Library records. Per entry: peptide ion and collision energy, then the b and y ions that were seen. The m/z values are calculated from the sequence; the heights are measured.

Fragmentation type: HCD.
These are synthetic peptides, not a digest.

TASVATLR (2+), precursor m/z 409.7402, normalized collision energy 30
• 646.39[1.000] <y6+>
• 460.29[0.510] <y4+>
• 173.09[0.300] <b2+>
• 559.36[0.190] <y5+>
• 717.43[0.110] <y7+>
• 389.25[0.090] <y3+>
• 175.12[0.070] <y1+>
• 260.12[0.060] <b3+>
• 288.20[0.020] <y2+>
• 359.19[0.020] <b4+>

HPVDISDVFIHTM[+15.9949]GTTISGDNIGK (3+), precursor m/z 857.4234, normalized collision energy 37
• 235.12[1.000] <b2+>
• 204.13[0.830] <y2+>
• 431.26[0.170] <y4+>
• 690.34[0.170] <y7+>
• 317.22[0.160] <y3+>
• 863.43[0.160] <b8+>
• 147.11[0.140] <y1+>
• 764.36[0.140] <b7+>
• 1010.49[0.140] <b9+>
• 449.21[0.130] <b4+>
• 1123.58[0.130] <b10+>
• 603.31[0.120] <y6+>
• 803.43[0.120] <y8+>
• 562.30[0.110] <b5+>
• 961.47[0.100] <y18++>
• 1061.53[0.100] <y20++>
• 1062.54[0.090] <y11+>
• 1119.04[0.080] <y21++>

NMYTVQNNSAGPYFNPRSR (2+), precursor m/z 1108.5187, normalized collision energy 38
• 246.09[1.000] <b2+>
• 409.15[0.760] <b3+>
• 175.12[0.400] <y1+>
• 510.20[0.350] <b4+>
• 262.15[0.280] <y2+>
• 515.30[0.250] <y4+>
• 1093.55[0.180] <y9+>
• 804.39[0.110] <y14++>
• 985.98[0.100] <y17++>
• 853.92[0.090] <y15++>
• 629.35[0.060] <y5+>
• 683.34[0.050] <y12++>
• 740.36[0.050] <y13++>
• 904.45[0.050] <y16++>
• 1036.53[0.050] <y8+>
• 1164.59[0.050] <y10+>
• 1479.71[0.050] <y13+>
• 582.80[0.040] <y10++>
• 626.32[0.040] <y11++>
• 1251.62[0.040] <y11+>
• 609.27[0.030] <b5+>

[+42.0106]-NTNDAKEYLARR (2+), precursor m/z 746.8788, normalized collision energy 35
• 503.79[1.000] <y8++>
• 175.12[0.730] <y1+>
• 668.85[0.150] <y11++>
• 678.40[0.140] <y5+>
• 258.11[0.130] <b2+>
• 468.27[0.130] <y7++>
• 487.18[0.120] <b4+>
• 561.31[0.090] <y9++>
• 807.45[0.090] <y6+>
• 1318.64[0.090] <b11+>
• 815.35[0.070] <b7+>
• 515.34[0.050] <y4+>
• 558.22[0.050] <b5+>
• 935.54[0.050] <y7+>
• 404.23[0.030] <y6++>

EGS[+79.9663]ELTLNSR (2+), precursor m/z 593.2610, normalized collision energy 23
• 590.33[1.000] <y5+>
• 489.28[0.430] <y4+>
• 376.19[0.350] <y3+>
• 703.41[0.270] <y6+>
• 262.15[0.150] <y2+>
• 832.45[0.050] <y7+>
• 175.12[0.030] <y1+>
• 354.07[0.030] <b3+>
• 483.11[0.030] <b4+>
• 187.07[0.020] <b2+>
• 596.20[0.020] <b5+>
• 999.45[0.020] <y8+>
• 352.21[0.010] <y6++>
• 924.37[0.010] <b8+>

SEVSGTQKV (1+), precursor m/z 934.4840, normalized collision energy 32
• 619.34[1.000] <y6+>
• 217.08[0.730] <b2+>
• 246.18[0.730] <y2+>
• 718.41[0.530] <y7+>
• 532.31[0.520] <y5+>
• 316.15[0.470] <b3+>
• 374.24[0.420] <y3+>
• 561.25[0.340] <b6+>
• 403.18[0.290] <b4+>
• 475.29[0.240] <y4+>
• 689.31[0.240] <b7+>
• 817.41[0.170] <b8+>
• 460.20[0.160] <b5+>

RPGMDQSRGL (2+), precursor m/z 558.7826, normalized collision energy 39
• 557.25[1.000] <b5+>
• 960.46[0.970] <y9+>
• 560.32[0.920] <y5+>
• 863.40[0.430] <y8+>
• 480.73[0.260] <y9++>
• 685.31[0.260] <b6+>
• 772.34[0.260] <b7+>
• 464.72[0.240] <b8++>
• 189.12[0.220] <y2+>
• 493.24[0.220] <b9++>
• 442.22[0.160] <b4+>
• 254.16[0.140] <b2+>
• 132.10[0.130] <y1+>
• 675.34[0.130] <y6+>
• 806.38[0.100] <y7+>
• 432.26[0.070] <y4+>
• 345.22[0.060] <y3+>
• 311.18[0.050] <b3+>

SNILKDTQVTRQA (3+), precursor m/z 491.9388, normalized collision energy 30
• 475.26[1.000] <y4+>
• 202.08[0.800] <b2+>
• 580.33[0.770] <y10++>
• 574.33[0.660] <y5+>
• 523.78[0.480] <y9++>
• 636.87[0.480] <y11++>
• 918.46[0.290] <y8+>
• 702.39[0.140] <y6+>
• 772.42[0.140] <b7+>
• 315.17[0.120] <b3+>
• 374.21[0.110] <y3+>
• 693.89[0.100] <y12++>
• 803.44[0.100] <y7+>
• 671.37[0.080] <b6+>
• 900.48[0.080] <b8+>
• 628.85[0.060] <b11++>
• 218.11[0.050] <y2+>
• 386.71[0.050] <b7++>
• 1046.56[0.050] <y9+>
• 428.25[0.030] <b4+>